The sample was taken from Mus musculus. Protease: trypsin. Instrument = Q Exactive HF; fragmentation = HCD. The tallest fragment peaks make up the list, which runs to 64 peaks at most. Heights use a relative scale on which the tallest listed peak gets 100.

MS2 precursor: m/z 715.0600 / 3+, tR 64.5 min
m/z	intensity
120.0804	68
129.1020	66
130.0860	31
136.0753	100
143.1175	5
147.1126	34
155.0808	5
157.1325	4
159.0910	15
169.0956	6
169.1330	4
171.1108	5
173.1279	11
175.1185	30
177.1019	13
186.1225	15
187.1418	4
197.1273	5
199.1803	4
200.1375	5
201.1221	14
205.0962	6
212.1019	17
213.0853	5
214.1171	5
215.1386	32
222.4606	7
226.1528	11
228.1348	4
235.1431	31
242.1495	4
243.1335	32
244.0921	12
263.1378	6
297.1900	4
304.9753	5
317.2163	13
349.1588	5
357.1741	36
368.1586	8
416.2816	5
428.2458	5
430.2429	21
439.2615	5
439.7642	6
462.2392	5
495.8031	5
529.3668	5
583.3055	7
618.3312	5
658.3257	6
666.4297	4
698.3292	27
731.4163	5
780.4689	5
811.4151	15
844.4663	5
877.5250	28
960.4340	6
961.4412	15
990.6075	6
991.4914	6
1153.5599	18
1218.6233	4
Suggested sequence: LENVPKEDLDLPNHLVGLK (0.99)
Modifications: none; Source protein: DNA polymerase epsilon catalytic subunit A (Pole, Q9WVF7); Residues: 131-149; Protein's organism: Mus musculus
Ions assigned: 147.1126 = y1, 317.2163 = y3, 416.2816 = y4, 529.3668 = y5, 666.4297 = y6, 780.4689 = y7, 877.5250 = y8, 439.2615 = y8++, 990.6075 = y9, 495.8031 = y9++, 844.4663 = y15++, 243.1335 = b2, 357.1741 = b3, 1153.5599 = b10, 129.1020 = y1-H2O, 130.0860 = y1-NH3, 200.1375 = y4-NH3++, 215.1386 = a2, 349.1588 = PNH internal, 462.2392 = LPNH internal, 583.3055 = PKEDL internal, 618.3312 = PNHLVG internal, 698.3292 = PKEDLD internal, 439.7642 = y8++ M+1